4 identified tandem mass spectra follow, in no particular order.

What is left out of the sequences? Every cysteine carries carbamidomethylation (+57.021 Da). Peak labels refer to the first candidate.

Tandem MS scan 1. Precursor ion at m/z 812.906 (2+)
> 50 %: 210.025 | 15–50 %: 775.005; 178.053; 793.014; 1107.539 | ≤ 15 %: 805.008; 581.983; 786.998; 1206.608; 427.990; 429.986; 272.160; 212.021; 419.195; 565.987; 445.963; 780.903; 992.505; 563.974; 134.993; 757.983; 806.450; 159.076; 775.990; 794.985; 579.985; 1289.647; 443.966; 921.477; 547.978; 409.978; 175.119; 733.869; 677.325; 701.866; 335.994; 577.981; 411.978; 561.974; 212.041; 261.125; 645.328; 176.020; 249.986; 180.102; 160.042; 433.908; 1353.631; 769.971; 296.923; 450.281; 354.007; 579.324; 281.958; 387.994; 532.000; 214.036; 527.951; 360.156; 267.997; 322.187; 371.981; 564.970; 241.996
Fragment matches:
ion	m/z
b2	159.08
y1	175.12
b3	272.16
y2	322.19
b4	419.20
y3	450.28
y4	579.32
y11-CH4SO²⁺	645.33
y11²⁺	677.33
y12-CH4SO²⁺	701.87
y12²⁺	733.87
p-CH4SO²⁺	780.90
y6	806.45
y7	921.48
y8	992.51
y9	1107.54
y10	1206.61
y11-CH4SO	1289.65
y11	1353.63
Peptide: SALM(+15.99)VDADQVEKFR (prob. 99%)

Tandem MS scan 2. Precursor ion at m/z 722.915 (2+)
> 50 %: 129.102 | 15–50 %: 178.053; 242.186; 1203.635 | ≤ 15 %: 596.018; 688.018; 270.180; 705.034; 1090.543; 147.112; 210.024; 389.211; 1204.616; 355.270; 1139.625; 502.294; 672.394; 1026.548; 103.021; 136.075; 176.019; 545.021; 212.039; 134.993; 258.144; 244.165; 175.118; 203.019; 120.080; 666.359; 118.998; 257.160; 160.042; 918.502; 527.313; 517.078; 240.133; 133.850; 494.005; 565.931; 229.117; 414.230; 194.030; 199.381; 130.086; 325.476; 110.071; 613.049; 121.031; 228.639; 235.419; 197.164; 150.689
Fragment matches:
ion	m/z
y1-H2O	129.10
y1-NH3	130.09
y1	147.11
b2	242.19
y2-H2O	257.16
y2-NH3	258.14
b3	355.27
y3	389.21
KLGD internal	414.23
y4	502.29
b5	527.31
y12²⁺	666.36
y6	672.39
y8	918.50
y10-CH4SO	1026.55
y10	1090.54
y11-CH4SO	1139.63
y11	1203.64
Peptide: IKLGDVM(+15.99)GILNQK (prob. 99%)

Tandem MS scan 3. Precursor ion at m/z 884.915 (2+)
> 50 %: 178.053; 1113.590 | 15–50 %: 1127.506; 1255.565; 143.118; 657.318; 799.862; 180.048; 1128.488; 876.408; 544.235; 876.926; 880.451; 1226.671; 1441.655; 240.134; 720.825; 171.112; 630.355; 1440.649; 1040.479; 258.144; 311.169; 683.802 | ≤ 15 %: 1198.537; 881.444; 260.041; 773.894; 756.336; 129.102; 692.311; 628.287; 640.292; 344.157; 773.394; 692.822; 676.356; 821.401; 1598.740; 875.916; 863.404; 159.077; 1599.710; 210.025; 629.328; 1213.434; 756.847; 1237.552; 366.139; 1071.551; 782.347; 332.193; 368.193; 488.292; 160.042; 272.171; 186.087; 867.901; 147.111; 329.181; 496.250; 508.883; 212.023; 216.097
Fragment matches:
ion	m/z
y1-H2O	129.10
a2	143.12
y1	147.11
SA internal	159.08
b2	171.11
GQ internal	186.09
SAG internal	216.10
b3-H2O	240.13
b3	258.14
b4-H2O	311.17
b4	329.18
y3	332.19
SAGQ internal	344.16
b5-H2O	368.19
y4	488.29
b6-H2O	496.25
y12²⁺	628.29
y6	676.36
y13-NH3²⁺	683.80
y13²⁺	692.31
y13²⁺ iso1	692.82
y14²⁺	720.83
y15²⁺	756.34
y15²⁺ iso1	756.85
y16²⁺	799.86
p-H2O²⁺	875.92
p-NH3²⁺	876.41
y8	880.45
y8 iso1	881.44
y9	1040.48
y10	1127.51
y11	1198.54
y12-H2O	1237.55
y12	1255.57
y14	1440.65
y14 iso1	1441.66
Peptide: GISAGQGASCGFGMRGQK (prob. 99%)

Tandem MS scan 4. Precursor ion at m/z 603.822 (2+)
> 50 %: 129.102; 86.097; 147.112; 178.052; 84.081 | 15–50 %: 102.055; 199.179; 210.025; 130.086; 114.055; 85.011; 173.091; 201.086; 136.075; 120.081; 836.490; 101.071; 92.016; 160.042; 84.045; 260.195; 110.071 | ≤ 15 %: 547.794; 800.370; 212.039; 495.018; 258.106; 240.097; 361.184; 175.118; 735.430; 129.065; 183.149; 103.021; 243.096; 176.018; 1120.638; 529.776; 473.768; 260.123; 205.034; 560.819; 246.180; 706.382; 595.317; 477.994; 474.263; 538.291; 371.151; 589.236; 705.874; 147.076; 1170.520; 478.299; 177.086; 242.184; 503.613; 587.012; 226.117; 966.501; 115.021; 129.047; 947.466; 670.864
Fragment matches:
ion	m/z
immonium E-H2O	84.05
immonium K-NH3	84.08
immonium L/I	86.10
immonium Q	101.07
immonium E	102.06
b1	114.06
immonium F	120.08
y1-H2O	129.10
y1-NH3	130.09
y1	147.11
y2-H2O	242.18
b2	243.10
y2	260.20
b3	371.15
y8-H2O²⁺	473.77
y8-NH3²⁺	474.26
y4	478.30
y9-H2O²⁺	538.29
p-NH3²⁺	595.32
y6	735.43
b7	800.37
y7	836.49
Peptide: (+42.01)-AEQTEKAFLK (prob. 99%)

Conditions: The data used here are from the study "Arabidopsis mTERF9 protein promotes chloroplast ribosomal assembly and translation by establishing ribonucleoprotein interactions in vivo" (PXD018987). The sample material stems from Arabidopsis thaliana. Instrument = Q Exactive.